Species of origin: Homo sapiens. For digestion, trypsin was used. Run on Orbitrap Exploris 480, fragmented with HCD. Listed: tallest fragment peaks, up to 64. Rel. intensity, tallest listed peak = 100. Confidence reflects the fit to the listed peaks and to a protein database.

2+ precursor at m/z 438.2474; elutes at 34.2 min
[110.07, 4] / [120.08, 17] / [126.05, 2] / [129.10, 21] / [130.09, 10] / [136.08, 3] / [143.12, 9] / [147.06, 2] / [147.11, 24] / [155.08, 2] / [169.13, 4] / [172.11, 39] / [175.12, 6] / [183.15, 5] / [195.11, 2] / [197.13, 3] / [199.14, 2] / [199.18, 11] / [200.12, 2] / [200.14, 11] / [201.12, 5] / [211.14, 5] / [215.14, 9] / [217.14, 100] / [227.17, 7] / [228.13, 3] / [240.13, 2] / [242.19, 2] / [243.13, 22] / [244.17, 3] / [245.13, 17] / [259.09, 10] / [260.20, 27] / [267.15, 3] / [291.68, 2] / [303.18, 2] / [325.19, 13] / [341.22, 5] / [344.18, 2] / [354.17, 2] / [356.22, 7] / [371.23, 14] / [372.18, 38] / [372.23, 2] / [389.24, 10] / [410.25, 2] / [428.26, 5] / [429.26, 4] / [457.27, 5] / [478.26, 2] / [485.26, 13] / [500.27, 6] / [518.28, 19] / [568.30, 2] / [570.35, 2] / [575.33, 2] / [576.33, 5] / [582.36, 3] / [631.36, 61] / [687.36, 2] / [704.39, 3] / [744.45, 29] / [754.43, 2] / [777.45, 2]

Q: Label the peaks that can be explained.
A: {"y1-H2O": 129.10, "y1-NH3": 130.09, "y1": 147.11, "internal LL-CO": 199.18, "internal LE-CO": 215.14, "a2": 217.14, "internal LL": 227.17, "y2-H2O": 242.19, "internal LE": 243.13, "b2": 245.13, "internal EE": 259.09, "y2": 260.20, "internal LEE-H2O": 354.17, "internal LLE": 356.22, "y3-H2O": 371.23, "internal LEE": 372.18, "y3": 389.24, "internal LLEE": 485.26, "y4-H2O": 500.27, "y4": 518.28, "y5": 631.36, "y6": 744.45}

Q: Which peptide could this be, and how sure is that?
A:
1) MLLEEIK, 99%

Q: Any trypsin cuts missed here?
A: Zero.